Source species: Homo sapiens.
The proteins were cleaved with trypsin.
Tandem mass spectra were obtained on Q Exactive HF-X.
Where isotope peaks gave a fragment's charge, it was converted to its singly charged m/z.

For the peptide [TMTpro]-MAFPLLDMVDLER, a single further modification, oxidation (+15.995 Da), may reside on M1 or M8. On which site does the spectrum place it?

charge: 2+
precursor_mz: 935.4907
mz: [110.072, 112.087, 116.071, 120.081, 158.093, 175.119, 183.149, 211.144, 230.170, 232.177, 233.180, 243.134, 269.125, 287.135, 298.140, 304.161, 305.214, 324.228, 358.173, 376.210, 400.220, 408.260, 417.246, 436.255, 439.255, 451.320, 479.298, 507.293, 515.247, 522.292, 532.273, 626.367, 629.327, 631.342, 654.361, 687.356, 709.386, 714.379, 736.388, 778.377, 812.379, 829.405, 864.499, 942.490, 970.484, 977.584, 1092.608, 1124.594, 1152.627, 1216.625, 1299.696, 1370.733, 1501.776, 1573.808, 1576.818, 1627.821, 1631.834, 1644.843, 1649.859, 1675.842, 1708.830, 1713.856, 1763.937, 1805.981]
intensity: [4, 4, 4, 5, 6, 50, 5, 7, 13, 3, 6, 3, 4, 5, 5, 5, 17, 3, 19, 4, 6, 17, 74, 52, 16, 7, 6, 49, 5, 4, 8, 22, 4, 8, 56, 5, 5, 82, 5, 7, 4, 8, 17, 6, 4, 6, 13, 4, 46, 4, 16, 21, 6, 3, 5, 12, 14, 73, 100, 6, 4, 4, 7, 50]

It is on M8, making the peptide [TMTpro]-MAFPLLDM[Oxidation]VDLER. The ions b_1 at 436.255, b_2 at 507.293 and b_3 at 654.361 fit M8 and not M1.

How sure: firm, 99%
Peaks accounted for: immonium R-NH3 at 112.09 | immonium F at 120.08 | y_1-NH3 at 158.09 | y_1 at 175.12 | internal PL-CO at 183.15 | internal PL at 211.14 | internal LE at 243.13 | y_2-NH3 at 287.14 | y_2 at 304.16 | whole tag at 305.21 | internal PLL at 324.23 | y_3-NH3 at 400.22 | a_1 at 408.26 | y_3 at 417.25 | b_1 at 436.26 | internal PLLD at 439.26 | a_2 at 479.30 | b_2 at 507.29 | y_4-NH3 at 515.25 | y_4 at 532.27 | a_3 at 626.37 | y_5 at 631.34 | b_3 at 654.36 | y_6-CH4SO at 714.38 | y_6 at 778.38 | y_7-CH4SO at 829.41 | b_5 at 864.50 | y_8-CH4SO at 942.49 | b_6 at 977.58 | b_7 at 1092.61 | y_10-CH4SO at 1152.63 | y_10 at 1216.63 | y_11-CH4SO at 1299.70 | y_12-CH4SO at 1370.73